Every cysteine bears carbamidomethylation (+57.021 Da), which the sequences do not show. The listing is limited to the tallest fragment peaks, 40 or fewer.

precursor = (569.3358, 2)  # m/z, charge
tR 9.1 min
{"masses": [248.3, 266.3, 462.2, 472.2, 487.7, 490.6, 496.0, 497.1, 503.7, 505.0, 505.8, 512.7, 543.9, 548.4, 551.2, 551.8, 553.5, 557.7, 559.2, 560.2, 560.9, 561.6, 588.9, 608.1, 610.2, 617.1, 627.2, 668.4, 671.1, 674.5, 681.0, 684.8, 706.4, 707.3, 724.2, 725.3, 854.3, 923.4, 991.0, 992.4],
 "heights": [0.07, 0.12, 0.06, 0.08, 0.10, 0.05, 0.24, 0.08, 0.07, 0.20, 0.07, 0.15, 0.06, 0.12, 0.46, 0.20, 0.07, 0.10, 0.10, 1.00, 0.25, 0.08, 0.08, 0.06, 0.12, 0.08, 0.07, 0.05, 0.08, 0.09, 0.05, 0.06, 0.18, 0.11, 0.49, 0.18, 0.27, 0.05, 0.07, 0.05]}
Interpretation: ITAKPITEHK
ID confidence: 99%
Calculated monoisotopic mass: 1136.6554 Da
Precursor error: +1.5 ppm
Intensity explained: 46%
Bond coverage: 5 of 9
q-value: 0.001
Observed mass: 1136.657 Da
Labelled peaks:
- 462.2: y8²⁺
- 496.0: y4-H2O or b9²⁺
- 503.7: y9-H2O²⁺
- 512.7: y9²⁺
- 560.2: p-H2O²⁺
- 610.2: y5-NH3
- 627.2: y5
- 706.4: y6-H2O
- 724.2: y6
- 854.3: b8
- 923.4: y8

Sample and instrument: Species of origin: Trichococcus patagoniensis. Conditions of this sample: strain: DSM 18806T; material: cells; treatment: growth at 30 °C; extract: French press lysate, in-gel tryptic digest; fraction: gel slice b. Proteins were subjected to digestion with trypsin. Spectra from LTQ Orbitrap, fragmentation method CID. Fragment masses are of low resolution, good to about 0.5 m/z.